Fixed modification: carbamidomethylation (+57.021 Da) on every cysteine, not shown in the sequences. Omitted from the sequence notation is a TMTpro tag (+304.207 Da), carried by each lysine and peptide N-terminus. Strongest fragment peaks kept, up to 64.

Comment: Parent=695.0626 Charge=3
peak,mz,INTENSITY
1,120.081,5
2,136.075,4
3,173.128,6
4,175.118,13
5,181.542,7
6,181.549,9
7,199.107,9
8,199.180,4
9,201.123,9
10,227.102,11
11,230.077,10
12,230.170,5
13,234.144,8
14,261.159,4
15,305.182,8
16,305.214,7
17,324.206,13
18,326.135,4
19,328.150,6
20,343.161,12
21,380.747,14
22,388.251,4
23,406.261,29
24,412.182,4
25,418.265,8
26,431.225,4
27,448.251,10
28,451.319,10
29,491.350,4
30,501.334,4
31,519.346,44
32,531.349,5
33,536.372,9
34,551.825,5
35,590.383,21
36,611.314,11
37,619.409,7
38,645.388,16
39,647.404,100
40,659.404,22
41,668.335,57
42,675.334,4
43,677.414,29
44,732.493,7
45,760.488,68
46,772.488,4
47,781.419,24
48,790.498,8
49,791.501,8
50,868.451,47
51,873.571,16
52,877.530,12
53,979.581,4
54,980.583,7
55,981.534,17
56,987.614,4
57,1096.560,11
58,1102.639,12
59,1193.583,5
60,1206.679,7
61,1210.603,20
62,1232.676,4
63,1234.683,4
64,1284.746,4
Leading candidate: TLQLLNDLSIGYSSVR [very high]
Mods: only the fixed ones
Monoisotopic mass: 2082.1646 Da
Mass error: +0.7 ppm
Bond coverage: 13 of 15
From protein: Exportin-7 (Xpo7, Q9EPK7)
Residues: 613-628
Residues the ladder does not order: S13-V15
Identified fragments: 175.118 y1 | 448.251 y4 | 611.314 y5 | 668.335 y6 | 781.419 y7 | 868.451 y8 | 981.534 y9 | 1096.560 y10 | 1210.603 y11 | 406.261 b1 | 519.346 b2 | 647.404 b3 | 760.488 b4 | 873.571 b5 | 987.614 b6 | 1102.639 b7 | 431.225 y4-NH3 | 1193.583 y11-NH3 | 501.334 b2-H2O | 1284.746 b9-H2O | 491.350 a2 | 619.409 a3 | 732.493 a4 | 173.128 int. LS-CO | 201.123 int. LS | 230.077 int. ND | 343.161 int. LND | 136.075 Imm-Y | 305.214 intact tag

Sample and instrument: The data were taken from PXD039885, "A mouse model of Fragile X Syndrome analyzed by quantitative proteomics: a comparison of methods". Sample organism: Mus musculus. Conditions of this sample: material: cerebellum; tmt mix: wild type and Fmr1 knockout. Enzyme: trypsin. These are HCD spectra acquired on Orbitrap Eclipse.